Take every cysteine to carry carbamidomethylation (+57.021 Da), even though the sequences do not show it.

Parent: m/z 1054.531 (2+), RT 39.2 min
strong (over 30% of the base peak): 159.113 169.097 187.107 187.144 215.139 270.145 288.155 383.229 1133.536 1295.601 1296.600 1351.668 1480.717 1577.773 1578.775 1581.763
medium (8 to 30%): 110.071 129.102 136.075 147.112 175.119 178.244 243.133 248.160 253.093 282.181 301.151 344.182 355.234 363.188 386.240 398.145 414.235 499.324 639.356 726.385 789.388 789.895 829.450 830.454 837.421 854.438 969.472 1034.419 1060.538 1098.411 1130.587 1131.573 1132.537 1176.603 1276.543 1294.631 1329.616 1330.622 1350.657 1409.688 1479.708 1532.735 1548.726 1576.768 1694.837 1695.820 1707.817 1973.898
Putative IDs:
1. KGDILTEGYATEN(deam)GELALGR, probability 55%
Precursor neutral mass: 2107.047 Da
Ion assignments: y1 175.119; y8 830.454; y10 1060.538; y11 1131.573; y12 1294.631; y13 1351.668; y14 1480.717; y15 1581.763; y16 1694.837; b3 301.151; b4 414.235; b2-NH3 169.097; b11-NH3 1132.537; a4 386.240; imm Y 136.075; b11-NH3 13C 1133.536

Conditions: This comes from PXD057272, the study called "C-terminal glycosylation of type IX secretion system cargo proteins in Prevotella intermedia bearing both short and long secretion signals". Biological source: Prevotella intermedia ATCC 25611 = DSM 20706. Experimental condition: strain: ATCC 25611; medium: brain-heart infusion and tryptic soy broth with hemin, vitamin K and cysteine; time: 24 h growth. The proteins had been digested by trypsin. Tandem mass spectra were obtained on Orbitrap Fusion Lumos.